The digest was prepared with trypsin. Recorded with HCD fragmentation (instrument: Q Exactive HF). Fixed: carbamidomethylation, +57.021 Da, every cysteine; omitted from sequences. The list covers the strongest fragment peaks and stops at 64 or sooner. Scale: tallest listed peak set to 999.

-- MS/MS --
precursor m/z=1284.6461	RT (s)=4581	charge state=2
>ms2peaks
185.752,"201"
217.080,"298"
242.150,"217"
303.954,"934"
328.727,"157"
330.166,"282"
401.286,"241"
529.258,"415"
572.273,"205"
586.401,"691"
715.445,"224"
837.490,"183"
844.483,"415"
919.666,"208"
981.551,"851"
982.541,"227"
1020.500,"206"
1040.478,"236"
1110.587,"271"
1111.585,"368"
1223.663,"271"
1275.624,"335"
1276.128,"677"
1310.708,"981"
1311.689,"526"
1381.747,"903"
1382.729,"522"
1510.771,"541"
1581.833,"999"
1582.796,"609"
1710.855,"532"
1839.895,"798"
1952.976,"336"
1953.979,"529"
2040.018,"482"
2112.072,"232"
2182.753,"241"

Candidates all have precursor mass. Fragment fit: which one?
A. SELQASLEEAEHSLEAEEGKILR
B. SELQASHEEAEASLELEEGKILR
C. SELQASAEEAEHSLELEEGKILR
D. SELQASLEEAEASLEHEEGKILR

SELQASLEEAEASLEHEEGKILR, labeled D. Count of matched b and y ions: 15 for A, 10 for B, 10 for C and 19 for D.

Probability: 0.99
Peaks accounted for: 1581.83 = y14, 1310.71 = y11, 1381.75 = y12, 981.55 = y8, 1839.90 = y16, 586.40 = y5, 1276.13 = parent-NH3²⁺, 1510.77 = y13, 1710.86 = y15, 1953.98 = y17 isotope, 2040.02 = y18, 529.26 = b5, 844.48 = y7, 1111.59 = y9 isotope, 1952.98 = y17, 1275.62 = parent-H2O²⁺, 217.08 = b2, 330.17 = b3, 1223.66 = y10, 1110.59 = y9, 401.29 = y3, 1040.48 = b10-H2O, 715.45 = y6, 242.15 = internal LQ, 1020.50 = y18²⁺